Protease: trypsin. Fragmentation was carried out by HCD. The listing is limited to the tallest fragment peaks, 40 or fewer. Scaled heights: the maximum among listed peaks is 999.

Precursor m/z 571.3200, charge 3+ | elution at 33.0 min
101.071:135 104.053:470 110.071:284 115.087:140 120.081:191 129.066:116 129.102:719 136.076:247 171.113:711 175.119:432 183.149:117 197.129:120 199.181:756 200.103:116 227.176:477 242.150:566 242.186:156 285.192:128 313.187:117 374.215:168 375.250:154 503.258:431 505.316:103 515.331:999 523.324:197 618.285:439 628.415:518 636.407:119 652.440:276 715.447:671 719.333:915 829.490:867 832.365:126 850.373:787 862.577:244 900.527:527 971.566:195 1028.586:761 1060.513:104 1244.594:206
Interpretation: ILLKPSPIMTDEQAR (prob. 0.99)
Mass error: +2.5 ppm; Share of listed intensity explained: 44%; Bond coverage: 10 of 14; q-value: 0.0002; Precursor neutral mass: 1710.938 Da; Cleavage: one end was not made by the enzyme
Labelled peaks:
101.071 135 imm. Q
104.053 470 imm. M
110.071 284 ?
115.087 140 ?
120.081 191 ?
129.066 116 ?
129.102 719 ?
136.076 247 ?
171.113 711 ?
175.119 432 y1
183.149 117 ?
197.129 120 ?
199.181 756 a2
200.103 116 internal-QA
227.176 477 b2
242.150 566 ?
242.186 156 internal-LK
285.192 128 ?
313.187 117 internal-KPS
374.215 168 y3
375.250 154 b7++
503.258 431 y4
505.316 103 ?
515.331 999 ?
523.324 197 ?
618.285 439 y5
628.415 518 ?
636.407 119 ?
652.440 276 b6
715.447 671 ?
719.333 915 y6
829.490 867 ?
832.365 126 y7-H2O
850.373 787 y7
862.577 244 b8
900.527 527 ?
971.566 195 ?
1028.586 761 ?
1060.513 104 y9
1244.594 206 y11